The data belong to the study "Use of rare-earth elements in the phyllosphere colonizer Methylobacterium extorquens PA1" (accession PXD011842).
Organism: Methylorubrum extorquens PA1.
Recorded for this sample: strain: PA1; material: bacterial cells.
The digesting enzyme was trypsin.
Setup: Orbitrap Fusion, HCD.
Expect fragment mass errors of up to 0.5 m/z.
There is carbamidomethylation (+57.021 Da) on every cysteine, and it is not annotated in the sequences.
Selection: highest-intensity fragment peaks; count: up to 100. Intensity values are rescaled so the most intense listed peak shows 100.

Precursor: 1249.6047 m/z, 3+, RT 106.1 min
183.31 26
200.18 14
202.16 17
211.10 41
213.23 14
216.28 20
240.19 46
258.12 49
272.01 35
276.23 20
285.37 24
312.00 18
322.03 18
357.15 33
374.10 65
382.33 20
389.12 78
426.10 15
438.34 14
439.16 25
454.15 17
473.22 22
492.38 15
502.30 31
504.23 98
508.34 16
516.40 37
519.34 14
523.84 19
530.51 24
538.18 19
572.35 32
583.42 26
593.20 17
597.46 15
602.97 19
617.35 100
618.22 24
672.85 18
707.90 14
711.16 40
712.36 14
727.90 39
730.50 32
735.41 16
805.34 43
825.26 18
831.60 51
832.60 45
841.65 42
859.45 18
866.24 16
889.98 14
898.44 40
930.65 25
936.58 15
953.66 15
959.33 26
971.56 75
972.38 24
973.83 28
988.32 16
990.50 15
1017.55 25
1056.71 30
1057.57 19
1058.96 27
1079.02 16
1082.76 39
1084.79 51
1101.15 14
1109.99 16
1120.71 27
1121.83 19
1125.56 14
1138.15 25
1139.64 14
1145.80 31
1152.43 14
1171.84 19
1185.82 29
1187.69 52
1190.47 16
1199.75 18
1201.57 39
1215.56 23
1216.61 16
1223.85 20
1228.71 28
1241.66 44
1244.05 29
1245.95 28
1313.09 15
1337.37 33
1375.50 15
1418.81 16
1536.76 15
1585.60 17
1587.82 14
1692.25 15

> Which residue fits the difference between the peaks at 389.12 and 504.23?
Gap of 115.11 observed, consistent with residue mass 115.03 for aspartate (D).

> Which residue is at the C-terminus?
Lysine, symbol K.

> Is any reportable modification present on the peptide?
No.

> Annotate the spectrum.
| m/z | ion |
|---|---|
| 276.23 | y2 |
| 389.12 | y3 |
| 504.23 | y4 |
| 617.35 | y5 |
| 730.50 | y6 |
| 831.60 | y7 |
| 930.65 | y8 |
| 1145.80 | y10 |
| 357.15 | b4 |
| 454.15 | b5 |
| 583.42 | b6 |
| 711.16 | b7 |
| 971.56 | b9 |
| 1084.79 | b10 |
| 1199.75 | b11 |
| 1585.60 | b15 |
| 898.44 | b17²⁺ |
| 618.22 | y5 isotope |
| 972.38 | b9 isotope |

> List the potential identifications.
SGPDPEQFILDQSGNPLYVANEDDSQVTILDIEK, 99%

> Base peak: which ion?
The ion at m/z 617.35 is y5, corresponding to the last 5 residues (LDIEK), charge 1+.

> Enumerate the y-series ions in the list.
y2, y3, y4, y5, y6, y7, y8 and y10.

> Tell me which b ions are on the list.
b4, b5, b6, b7, b9, b10, b11, b15 and b17.

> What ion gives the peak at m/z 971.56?
m/z: 971.56 | Ion: b9 | Description: the first 9 residues (SGPDPEQFI), charge 1+